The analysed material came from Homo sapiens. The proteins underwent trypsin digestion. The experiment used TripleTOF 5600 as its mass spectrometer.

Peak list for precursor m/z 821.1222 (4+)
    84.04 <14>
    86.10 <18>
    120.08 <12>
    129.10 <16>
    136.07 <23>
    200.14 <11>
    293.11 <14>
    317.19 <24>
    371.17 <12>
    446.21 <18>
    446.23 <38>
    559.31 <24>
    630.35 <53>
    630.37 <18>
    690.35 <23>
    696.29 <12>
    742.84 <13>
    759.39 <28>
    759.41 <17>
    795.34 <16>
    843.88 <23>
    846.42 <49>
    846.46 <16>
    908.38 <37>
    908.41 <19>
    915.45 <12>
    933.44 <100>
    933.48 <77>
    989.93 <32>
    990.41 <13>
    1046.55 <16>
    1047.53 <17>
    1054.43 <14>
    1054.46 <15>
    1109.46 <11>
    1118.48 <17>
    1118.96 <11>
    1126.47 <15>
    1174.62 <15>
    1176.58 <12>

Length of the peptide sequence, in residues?
It has 29 residues.

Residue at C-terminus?
Arginine, written R.

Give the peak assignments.
y9 at 933.48, y8 at 846.42, y4 at 446.23, b17++ at 989.93, y7 at 759.39, y5 at 559.31, y3 at 317.19, Imm-Y at 136.07, b15++ at 843.88, b6 at 690.35, b16++ at 908.41, Imm-L/I at 86.10, y6 at 630.37, b19++ at 1118.48, y10 at 1046.55, b18++ at 1054.46, y11 at 1174.62, int. EY at 293.11, b13++ at 742.84, y9-H2O at 915.45, Imm-F at 120.08, int. PLC[Carbamidomethyl]GHM at 696.29

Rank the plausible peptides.
AKVDEFPLC[Carbamidomethyl]GHMVSDEYEQLSSEALEAAR
Estimated confidence: 0.99

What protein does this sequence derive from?
Large ribosomal subunit protein uL16 (RPL10, P27635), residues 41 to 69.

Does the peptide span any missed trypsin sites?
Cleavage was missed after K2, for a total of 1.

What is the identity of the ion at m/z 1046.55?
Ion: y10. m/z: 1046.55. Corresponds to the last 10 residues (LSSEALEAAR), charge 1+.

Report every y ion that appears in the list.
y3, y4, y5, y6, y7, y8, y9, y10 and y11.